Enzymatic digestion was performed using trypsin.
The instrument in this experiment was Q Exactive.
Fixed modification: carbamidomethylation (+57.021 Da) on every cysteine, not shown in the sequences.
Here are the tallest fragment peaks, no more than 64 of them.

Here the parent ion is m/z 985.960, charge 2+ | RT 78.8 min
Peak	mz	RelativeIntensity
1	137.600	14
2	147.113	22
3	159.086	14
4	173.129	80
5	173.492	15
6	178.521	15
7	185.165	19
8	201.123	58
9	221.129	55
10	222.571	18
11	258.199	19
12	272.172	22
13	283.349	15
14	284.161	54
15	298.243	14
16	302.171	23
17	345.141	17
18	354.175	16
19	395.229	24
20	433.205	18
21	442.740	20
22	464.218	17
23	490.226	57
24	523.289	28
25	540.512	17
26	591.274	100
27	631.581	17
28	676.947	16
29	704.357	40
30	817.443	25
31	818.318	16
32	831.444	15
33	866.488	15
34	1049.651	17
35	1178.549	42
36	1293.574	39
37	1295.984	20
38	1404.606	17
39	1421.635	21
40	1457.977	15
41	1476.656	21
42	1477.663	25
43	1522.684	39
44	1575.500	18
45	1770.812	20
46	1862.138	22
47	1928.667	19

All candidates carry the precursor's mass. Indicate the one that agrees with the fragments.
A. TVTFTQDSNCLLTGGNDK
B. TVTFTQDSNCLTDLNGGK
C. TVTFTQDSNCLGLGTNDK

Option A: TVTFTQDSNCLLTGGNDK. b and y ions matched: 13 for A, 10 for B and 10 for C.

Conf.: 99%
Ions assigned: 591.274: y6, 173.129: a2, 201.123: b2, 490.226: y5, 284.161: b3-H2O, 1178.549: y11, 704.357: y7, 1293.574: y12, 1522.684: y14, 817.443: y8, 302.171: b3, 147.113: y1, 1421.635: y13, 1770.812: y16, 433.205: y4, 345.141: internal TQD, 1404.606: y13-NH3